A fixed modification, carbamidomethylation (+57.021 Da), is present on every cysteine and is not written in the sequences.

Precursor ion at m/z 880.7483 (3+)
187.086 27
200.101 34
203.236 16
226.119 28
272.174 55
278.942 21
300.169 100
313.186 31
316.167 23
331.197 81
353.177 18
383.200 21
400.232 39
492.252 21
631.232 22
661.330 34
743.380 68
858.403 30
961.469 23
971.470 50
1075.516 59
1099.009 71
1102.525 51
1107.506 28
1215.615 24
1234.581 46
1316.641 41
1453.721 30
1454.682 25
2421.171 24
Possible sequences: {"LWQPGAGGM[+15.9949]CLHTIMLDQTNPQR": 0.85}
Theoretical neutral mass: 2639.2407 Da; Mass error: -6.7 ppm; Bond coverage: 8 of 22; Protein match: Exo-alpha-sialidase (NITMOv2_0447, A0A0K2G7E8); Position in protein: 173-195; Organism: Nitrospira moscoviensis; Measured neutral mass: 2639.223 Da; Order not fixed by the main ion series: L1-W2, Q3-L11, M15-L16, Q18-N20, P21-R23
Assignments: {"b2": 300.169, "y6": 743.380, "a2": 272.174, "y9": 1102.525, "y11": 1316.641, "y3": 400.232, "y12": 1453.721, "y7": 858.403, "internal QP": 226.119, "y10": 1215.615, "y3-NH3": 383.200}

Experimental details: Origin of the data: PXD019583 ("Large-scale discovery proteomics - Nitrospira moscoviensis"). The sample was prepared from Nitrospira moscoviensis. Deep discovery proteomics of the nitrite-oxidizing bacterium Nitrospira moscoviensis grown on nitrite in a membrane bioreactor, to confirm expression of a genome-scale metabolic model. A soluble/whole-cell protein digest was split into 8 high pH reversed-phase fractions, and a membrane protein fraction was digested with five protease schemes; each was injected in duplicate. Sample details: run type: fraction series; strain: M-1; genome: NZ_CP011801.1; material: cells; medium: NOB mineral salts medium with nitrite; setting: membrane bioreactor, steady state; extract: soluble protein fraction, high pH reversed-phase fractionated; fraction: high pH fraction 8. Digestion protease: trypsin. Mass spectrometer used: Q Exactive.